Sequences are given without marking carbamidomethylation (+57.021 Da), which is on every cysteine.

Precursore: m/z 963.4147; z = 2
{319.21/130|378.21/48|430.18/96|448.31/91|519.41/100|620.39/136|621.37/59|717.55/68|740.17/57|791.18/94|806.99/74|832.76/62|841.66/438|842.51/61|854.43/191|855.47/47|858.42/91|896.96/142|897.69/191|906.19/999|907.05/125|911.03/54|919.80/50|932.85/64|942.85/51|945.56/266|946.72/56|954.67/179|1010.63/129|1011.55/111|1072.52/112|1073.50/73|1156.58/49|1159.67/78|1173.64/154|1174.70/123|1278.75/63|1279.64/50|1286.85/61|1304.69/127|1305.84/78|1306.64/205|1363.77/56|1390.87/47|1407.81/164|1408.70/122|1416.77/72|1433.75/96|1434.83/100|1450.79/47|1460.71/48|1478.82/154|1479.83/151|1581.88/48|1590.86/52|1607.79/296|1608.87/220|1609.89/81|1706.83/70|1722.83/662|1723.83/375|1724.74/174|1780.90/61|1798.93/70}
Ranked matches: {"DETFEMYRSFTAEDGK": "99%"}
Molecular formula: C83H120N20O31S
Share of listed intensity explained: 74%
Cleavages seen: 14 of 15
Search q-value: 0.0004
Measured neutral mass: 1924.815 Da
Order taken from the database: G15-K16
Annotated peaks: {"319.21": "y3", "448.31": "y4", "519.41": "y5", "620.39": "y6", "854.43": "y8", "1010.63": "y9", "1173.64": "y10", "1304.69": "y11", "1433.75": "y12", "717.55": "y12++", "791.18": "y13++", "841.66": "y14++", "906.19": "y15++", "1072.52": "b8", "1159.67": "b9", "1306.64": "b10", "1407.81": "b11", "1478.82": "b12", "1607.79": "b13", "1722.83": "b14", "1156.58": "y10-NH3", "1416.77": "y12-NH3", "896.96": "y15-H2O++", "1460.71": "b12-H2O", "1590.86": "b13-NH3", "1450.79": "a12", "954.67": "precursor-H2O++", "621.37": "y6 isotope", "855.47": "y8 isotope", "1073.50": "b8 isotope", "1174.70": "y10 isotope", "1305.84": "y11 isotope", "1408.70": "b11 isotope", "1434.83": "y12 isotope", "1479.83": "b12 isotope", "1608.87": "b13 isotope", "1723.83": "b14 isotope"}

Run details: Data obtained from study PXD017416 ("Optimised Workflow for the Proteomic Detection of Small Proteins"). In terms of species, the sample is from Bacillus subtilis subsp. subtilis str. 168. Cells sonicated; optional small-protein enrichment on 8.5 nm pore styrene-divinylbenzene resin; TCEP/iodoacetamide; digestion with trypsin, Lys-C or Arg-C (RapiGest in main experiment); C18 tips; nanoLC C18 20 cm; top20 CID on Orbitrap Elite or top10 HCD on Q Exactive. Proteins were cut into peptides with trypsin. The fragments were produced by CID. MS2 resolution: low (0.5 m/z tolerance).